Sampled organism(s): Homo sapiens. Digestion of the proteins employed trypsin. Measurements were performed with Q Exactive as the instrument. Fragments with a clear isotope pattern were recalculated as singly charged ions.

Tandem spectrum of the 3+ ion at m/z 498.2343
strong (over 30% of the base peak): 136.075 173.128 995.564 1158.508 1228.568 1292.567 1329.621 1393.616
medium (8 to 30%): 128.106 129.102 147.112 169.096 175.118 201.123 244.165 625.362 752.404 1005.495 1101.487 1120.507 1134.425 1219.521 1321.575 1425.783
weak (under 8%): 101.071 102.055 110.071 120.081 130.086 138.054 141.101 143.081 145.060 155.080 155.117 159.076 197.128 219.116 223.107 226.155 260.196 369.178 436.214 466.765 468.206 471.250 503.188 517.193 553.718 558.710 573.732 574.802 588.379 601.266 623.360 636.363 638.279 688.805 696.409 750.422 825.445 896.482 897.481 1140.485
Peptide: VTGDDSMRM[Oxidation]SHLK (55%) / VTGDDSM[Oxidation]RMSHLK (45%)
The doubt is over which residue is modified.
Source protein: Filamin-A (FLNA, P21333)
Organism: Homo sapiens
Precursor neutral mass: 1491.681 Da
Peak identities (top candidate):
110.071 Imm-H
129.102 y(1)-18
130.086 y(1)-17
147.112 y(1)
173.128 a(2)
201.123 b(2)
260.196 y(2)
638.279 y(11)-17(2+)
1005.495 y(8)
1228.568 y(11)-64
1292.567 y(11)
1329.621 y(12)-64
1393.616 y(12)